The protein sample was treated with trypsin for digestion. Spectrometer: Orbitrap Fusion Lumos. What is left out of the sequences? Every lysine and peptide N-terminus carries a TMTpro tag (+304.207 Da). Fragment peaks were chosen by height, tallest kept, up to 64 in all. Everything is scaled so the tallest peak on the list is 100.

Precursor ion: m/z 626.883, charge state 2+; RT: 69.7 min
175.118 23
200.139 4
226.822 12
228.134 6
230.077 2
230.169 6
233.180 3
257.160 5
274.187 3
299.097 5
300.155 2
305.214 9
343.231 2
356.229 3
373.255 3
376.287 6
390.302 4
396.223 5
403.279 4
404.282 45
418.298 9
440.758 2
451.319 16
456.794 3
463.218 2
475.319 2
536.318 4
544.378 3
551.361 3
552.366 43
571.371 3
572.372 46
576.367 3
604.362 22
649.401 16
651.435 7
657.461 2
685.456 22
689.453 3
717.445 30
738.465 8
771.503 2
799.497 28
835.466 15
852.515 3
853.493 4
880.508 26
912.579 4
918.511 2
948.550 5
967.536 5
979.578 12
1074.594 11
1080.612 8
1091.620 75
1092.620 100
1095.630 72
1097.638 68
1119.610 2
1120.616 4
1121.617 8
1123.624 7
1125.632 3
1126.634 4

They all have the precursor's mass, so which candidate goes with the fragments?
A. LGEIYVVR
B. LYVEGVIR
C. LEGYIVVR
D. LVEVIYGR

Result: A, LGEIYVVR. b and y ions with a match: 12 for A, 3 for B, 9 for C and 3 for D.

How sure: very high
Fragment matches: 175.12 = y1+ | 257.16 = y2-NH3+ | 274.19 = y2+ | 300.16 = int. GEI | 305.21 = whole tag | 356.23 = y3-NH3+ | 373.26 = y3+ | 390.30 = a1+ | 418.30 = b1+ | 463.22 = int. GEIY | 475.32 = b2+ | 536.32 = y4+ | 576.37 = a3+ | 604.36 = b3+ | 649.40 = y5+ | 689.45 = a4+ | 717.45 = b4+ | 835.47 = y7+ | 852.52 = a5+ | 880.51 = b5+ | 979.58 = b6+